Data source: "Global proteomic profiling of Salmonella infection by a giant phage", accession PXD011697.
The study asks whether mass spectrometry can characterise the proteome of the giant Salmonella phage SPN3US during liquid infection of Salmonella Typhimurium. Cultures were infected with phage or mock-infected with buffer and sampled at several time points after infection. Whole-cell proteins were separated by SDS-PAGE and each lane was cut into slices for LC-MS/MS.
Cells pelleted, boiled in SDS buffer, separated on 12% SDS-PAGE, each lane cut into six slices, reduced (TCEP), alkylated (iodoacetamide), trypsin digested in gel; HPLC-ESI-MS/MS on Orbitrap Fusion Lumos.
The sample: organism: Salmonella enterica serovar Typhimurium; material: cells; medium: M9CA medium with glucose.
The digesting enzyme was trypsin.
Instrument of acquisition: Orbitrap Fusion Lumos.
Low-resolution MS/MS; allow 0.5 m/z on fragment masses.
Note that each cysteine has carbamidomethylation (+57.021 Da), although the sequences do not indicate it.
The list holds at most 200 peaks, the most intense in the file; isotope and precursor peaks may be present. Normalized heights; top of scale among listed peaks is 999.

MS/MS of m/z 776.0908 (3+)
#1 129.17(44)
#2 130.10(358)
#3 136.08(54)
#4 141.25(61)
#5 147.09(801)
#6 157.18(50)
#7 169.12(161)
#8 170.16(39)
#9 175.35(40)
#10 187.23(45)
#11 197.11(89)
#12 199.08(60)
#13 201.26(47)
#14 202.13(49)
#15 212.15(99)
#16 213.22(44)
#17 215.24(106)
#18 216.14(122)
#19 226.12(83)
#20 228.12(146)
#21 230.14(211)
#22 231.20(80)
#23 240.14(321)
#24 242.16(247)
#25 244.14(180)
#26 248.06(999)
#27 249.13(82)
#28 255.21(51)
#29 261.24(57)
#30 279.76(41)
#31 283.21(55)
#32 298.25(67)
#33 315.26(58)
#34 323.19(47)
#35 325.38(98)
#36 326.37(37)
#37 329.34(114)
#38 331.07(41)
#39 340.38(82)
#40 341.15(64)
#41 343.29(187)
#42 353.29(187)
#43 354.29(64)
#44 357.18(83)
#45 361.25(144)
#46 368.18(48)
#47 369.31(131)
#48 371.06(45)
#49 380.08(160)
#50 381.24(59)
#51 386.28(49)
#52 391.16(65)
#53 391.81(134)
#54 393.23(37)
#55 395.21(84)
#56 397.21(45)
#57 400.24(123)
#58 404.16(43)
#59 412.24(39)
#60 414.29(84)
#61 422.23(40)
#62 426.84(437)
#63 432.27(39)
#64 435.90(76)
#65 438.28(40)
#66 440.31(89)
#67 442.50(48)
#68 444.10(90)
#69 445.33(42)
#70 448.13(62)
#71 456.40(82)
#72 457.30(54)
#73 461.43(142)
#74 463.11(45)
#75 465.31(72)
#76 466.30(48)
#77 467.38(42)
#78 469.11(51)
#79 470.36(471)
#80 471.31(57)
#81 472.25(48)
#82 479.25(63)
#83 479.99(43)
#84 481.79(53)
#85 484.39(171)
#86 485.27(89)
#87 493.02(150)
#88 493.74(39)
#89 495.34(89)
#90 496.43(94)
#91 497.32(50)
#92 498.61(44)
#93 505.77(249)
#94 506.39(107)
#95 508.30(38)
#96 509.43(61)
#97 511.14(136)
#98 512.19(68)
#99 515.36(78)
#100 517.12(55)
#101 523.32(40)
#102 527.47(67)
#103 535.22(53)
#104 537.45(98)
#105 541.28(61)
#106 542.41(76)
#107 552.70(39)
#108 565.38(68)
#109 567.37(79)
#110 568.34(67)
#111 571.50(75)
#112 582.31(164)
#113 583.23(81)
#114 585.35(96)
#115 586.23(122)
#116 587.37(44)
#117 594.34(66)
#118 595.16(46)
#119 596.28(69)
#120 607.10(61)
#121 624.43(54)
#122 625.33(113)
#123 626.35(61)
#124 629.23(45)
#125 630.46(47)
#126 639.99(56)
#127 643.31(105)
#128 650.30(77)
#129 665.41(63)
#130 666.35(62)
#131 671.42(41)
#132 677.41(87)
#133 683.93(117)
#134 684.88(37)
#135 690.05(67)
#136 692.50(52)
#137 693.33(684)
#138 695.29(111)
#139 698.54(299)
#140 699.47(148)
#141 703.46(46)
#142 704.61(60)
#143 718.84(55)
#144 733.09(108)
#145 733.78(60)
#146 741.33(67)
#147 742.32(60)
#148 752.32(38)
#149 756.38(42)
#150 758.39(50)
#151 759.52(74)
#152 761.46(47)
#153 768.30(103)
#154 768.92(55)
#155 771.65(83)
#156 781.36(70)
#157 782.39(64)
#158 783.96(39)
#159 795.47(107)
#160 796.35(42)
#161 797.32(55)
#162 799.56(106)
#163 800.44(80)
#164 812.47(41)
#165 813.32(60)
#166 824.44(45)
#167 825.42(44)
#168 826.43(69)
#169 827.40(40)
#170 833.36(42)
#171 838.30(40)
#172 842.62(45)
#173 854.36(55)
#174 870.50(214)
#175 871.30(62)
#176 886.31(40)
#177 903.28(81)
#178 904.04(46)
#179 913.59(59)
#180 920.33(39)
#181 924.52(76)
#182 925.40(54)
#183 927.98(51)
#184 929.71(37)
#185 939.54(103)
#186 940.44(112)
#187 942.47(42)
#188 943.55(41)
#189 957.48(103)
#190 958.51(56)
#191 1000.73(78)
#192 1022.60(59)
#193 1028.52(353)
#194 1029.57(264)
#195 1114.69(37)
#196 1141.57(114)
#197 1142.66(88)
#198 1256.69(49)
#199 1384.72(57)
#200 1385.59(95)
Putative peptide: RIVDTLTASALNEPAALSAALTQ
Conf.: 0.99
Modified residues: none
Monoisotopic mass: 2325.2540 Da
Precursor error: -1.5 ppm
Cleavages seen: 15 of 22
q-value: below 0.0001
Precursor neutral mass: 2325.251 Da
Fragment matches: 147.09 is y1, 248.06 is y2, 361.25 is y3, 432.27 is y4, 703.46 is y7, 942.47 is y10, 369.31 is b3, 484.39 is b4, 585.35 is b5, 698.54 is b6, 799.56 is b7, 400.24 is b7++, 870.50 is b8, 957.48 is b9, 1028.52 is b10, 1141.57 is b11, 1384.72 is b13, 693.33 is b13++, 130.10 is y1-NH3, 230.14 is y2-H2O, 414.29 is y4-H2O, 940.44 is b9-NH3, 683.93 is b13-H2O++, 242.16 is a2, 699.47 is b6 M+1, 871.30 is b8 M+1, 958.51 is b9 M+1, 1029.57 is b10 M+1, 1142.66 is b11 M+1